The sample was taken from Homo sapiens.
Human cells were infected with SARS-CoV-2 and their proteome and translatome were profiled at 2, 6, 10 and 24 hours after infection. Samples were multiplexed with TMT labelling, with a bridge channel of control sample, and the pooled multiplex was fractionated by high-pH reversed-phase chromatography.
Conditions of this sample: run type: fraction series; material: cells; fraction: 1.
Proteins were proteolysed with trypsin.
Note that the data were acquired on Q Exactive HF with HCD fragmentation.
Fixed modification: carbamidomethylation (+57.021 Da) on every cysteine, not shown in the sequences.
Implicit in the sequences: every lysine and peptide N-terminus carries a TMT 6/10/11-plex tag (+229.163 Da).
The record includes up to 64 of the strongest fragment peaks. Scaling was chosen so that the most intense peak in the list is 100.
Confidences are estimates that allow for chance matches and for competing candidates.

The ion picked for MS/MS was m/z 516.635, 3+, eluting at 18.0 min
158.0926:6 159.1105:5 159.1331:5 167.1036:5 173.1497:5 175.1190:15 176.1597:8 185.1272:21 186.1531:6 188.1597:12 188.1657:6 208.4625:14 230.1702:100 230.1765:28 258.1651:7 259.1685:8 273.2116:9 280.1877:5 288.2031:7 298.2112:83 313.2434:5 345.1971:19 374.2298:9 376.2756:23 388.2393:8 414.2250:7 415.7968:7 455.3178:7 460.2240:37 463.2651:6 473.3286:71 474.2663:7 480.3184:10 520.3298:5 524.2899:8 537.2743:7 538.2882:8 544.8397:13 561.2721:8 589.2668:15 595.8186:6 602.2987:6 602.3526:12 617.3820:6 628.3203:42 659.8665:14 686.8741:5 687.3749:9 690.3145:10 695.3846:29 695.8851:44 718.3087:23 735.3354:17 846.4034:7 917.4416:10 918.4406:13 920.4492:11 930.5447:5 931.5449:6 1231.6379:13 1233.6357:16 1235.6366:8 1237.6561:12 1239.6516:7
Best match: DDEEKPK [99%]
Modifications: only the fixed ones
Molecular formula: C59[13C]12H117N12[15N]3O22
Monoisotopic mass: 1546.8811 Da
Backbone bonds with an ion: 6 of 6
Order not shown by the fragments: none
Interpreted peaks: tag ion (230.1702) | b1 (345.1971) | y1 (376.2756) | y3++ (415.7968) | y2-H2O (455.3178) | b2 (460.2240) | y2 (473.3286) | y4++ (480.3184) | b5++ (538.2882) | y5++ (544.8397) | a3 (561.2721) | b3 (589.2668) | y6++ (602.3526) | a4 (690.3145) | b4 (718.3087)